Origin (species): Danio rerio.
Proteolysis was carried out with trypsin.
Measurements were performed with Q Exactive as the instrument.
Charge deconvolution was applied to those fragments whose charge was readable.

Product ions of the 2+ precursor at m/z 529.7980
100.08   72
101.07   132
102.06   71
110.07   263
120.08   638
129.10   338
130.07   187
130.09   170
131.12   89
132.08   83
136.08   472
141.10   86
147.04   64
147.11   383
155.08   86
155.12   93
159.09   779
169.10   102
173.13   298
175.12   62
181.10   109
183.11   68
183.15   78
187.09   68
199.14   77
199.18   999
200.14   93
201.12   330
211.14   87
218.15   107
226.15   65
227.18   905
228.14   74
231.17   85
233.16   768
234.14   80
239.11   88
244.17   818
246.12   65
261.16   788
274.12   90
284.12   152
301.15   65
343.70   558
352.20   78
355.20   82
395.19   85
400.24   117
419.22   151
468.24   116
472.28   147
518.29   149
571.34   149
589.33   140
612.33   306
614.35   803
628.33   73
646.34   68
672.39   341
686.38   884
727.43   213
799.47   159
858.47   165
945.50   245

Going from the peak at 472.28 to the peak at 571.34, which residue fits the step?
Gap of 99.06 observed, consistent with residue mass 99.07 for valine (V).

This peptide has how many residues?
The peptide is 9 residues long.

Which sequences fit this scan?
* LSWTVVEPK (near certain)

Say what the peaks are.
686.38 b(6) | 244.17 y(2) | 159.09 imm W | 147.11 y(1) | 672.39 y(6) | 129.10 y(1)-H2O | 201.12 b(2) | 173.13 a(2) | 945.50 y(8) | 130.09 y(1)-NH3 | 858.47 y(7) | 571.34 y(5) | 472.28 y(4) | 355.20 y(3)-H2O | 102.06 imm E | 183.11 b(2)-H2O | 226.15 y(2)-H2O

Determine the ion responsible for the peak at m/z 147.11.
m/z 147.11 represents y(1), namely the last residue (K), charge 1+.

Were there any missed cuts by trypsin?
No.